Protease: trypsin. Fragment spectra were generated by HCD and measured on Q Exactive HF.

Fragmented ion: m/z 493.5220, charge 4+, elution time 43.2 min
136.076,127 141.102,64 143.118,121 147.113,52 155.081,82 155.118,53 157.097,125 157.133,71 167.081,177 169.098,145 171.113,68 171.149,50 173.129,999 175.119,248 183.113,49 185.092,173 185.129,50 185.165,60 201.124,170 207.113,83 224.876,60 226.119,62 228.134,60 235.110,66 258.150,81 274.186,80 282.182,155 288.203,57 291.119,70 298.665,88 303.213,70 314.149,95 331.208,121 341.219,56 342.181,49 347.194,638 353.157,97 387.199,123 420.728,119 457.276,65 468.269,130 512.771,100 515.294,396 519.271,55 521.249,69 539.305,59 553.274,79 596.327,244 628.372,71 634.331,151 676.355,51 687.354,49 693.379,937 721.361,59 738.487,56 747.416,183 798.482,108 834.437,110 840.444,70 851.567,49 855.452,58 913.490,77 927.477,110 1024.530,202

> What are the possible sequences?
TVNTHPALLPSFPGAHGVR - 0.99

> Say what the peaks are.
141.102 [int(PA-CO)], 155.081 [int(PG)], 157.097 [int(GV)], 157.133 [int(AL-CO)], 167.081 [int(PS-H2O)], 169.098 [int(PA)], 173.129 [a2], 175.119 [y1], 183.113 [b2-H2O], 185.092 [int(PS)], 185.129 [int(AL)], 201.124 [b2], 207.113 [int(SF-CO)], 226.119 [int(PGA)], 235.110 [int(SF)], 274.186 [y2], 282.182 [int(PAL)], 298.665 [y6^2], 331.208 [y3], 342.181 [y10^3], 347.194 [y7^2], 353.157 [int(NTH)], 420.728 [y8^2], 468.269 [y4], 512.771 [y10^2], 519.271 [int(PGAHGV)], 539.305 [y5], 553.274 [b5], 596.327 [y6], 676.355 [y7-NH3], 693.379 [y7], 721.361 [b7], 834.437 [b8], 840.444 [y8], 927.477 [y9], 1024.530 [y10]
Another precursor seems to contribute: LKLVQVGLLPDRK (3+), giving 147.113 [y1], 303.213 [y2], 515.294 [y4], 738.487 [b7], 798.482 [y7], 851.567 [b8]